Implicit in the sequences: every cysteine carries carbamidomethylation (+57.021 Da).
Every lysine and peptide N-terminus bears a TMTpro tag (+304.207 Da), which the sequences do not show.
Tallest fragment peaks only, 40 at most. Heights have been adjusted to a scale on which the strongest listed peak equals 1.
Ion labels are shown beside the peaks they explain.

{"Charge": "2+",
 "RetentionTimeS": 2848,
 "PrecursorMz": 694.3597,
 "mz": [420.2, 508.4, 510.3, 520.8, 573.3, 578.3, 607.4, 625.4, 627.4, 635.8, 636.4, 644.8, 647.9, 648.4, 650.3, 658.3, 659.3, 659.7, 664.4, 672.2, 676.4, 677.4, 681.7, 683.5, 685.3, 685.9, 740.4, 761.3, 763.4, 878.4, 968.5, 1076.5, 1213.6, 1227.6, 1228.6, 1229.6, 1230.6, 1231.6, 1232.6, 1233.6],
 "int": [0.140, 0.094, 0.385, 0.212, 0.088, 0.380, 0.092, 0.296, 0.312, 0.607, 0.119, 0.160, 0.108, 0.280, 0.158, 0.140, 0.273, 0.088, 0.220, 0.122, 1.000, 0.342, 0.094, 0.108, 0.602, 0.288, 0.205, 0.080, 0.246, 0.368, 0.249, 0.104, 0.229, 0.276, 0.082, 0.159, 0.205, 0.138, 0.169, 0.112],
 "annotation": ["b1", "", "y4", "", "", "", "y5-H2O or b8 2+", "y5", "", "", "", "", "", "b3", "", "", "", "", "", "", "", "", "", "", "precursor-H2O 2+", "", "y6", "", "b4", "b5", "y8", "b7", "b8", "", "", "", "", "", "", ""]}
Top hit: DIDDDVVHR (high, 99%)
Formula: C52[13C]7H95N15[15N]2O21
Theoretical neutral mass: 1386.7064 Da
Mass error: -1.1 ppm
Intensity explained: 34%
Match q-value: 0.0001
From protein: Acyl-CoA synthetase (KY5_6904c, A0A291QK19)
Observed mass: 1386.705 Da
Residues whose order the peaks leave open: I2-D3

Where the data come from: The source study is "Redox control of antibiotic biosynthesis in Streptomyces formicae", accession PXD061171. Taxon: Streptomyces formicae. Sample conditions: material: whole-cell biomass; medium: SFM agar; time: 5 days growth. Proteolysis was carried out with trypsin. Which instrument and fragmentation? Orbitrap Eclipse and CID. The fragment scans are low resolution (about ±0.5 m/z).